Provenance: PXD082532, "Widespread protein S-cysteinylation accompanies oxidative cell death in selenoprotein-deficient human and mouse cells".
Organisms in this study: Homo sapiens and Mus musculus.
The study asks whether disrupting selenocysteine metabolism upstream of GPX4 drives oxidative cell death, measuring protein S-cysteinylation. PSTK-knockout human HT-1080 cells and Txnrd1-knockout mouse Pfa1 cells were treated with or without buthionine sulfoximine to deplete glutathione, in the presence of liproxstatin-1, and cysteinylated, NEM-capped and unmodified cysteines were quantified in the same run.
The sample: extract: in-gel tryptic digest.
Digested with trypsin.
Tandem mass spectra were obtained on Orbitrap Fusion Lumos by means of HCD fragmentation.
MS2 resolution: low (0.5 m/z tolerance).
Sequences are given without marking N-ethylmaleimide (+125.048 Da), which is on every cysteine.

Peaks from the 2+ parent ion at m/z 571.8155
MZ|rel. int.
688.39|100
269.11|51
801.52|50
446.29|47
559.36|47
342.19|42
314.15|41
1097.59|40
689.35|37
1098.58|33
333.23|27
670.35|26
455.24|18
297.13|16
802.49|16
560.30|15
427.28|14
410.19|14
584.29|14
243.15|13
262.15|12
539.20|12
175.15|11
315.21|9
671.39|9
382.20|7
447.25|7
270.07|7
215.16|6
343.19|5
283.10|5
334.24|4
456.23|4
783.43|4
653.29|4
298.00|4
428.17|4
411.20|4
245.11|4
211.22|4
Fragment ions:
- 175.15: y1
- 245.11: y2-NH3
- 262.15: y2
- 314.15: a2
- 333.23: y3
- 342.19: b2
- 427.28: a3
- 446.29: y4
- 447.25: y4 13C
- 455.24: b3
- 456.23: b3 13C
- 559.36: y5
- 560.30: y5 13C
- 584.29: b4
- 670.35: y6-H2O
- 688.39: y6
- 689.35: y6 13C
- 783.43: y7-H2O
- 801.52: y7
- 802.49: y7 13C
Interpretation: CLIEILASR
Match confidence: 0.99
Backbone bonds with an ion: 7 of 8; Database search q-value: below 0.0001; Residues whose order the peaks leave open: C1-L2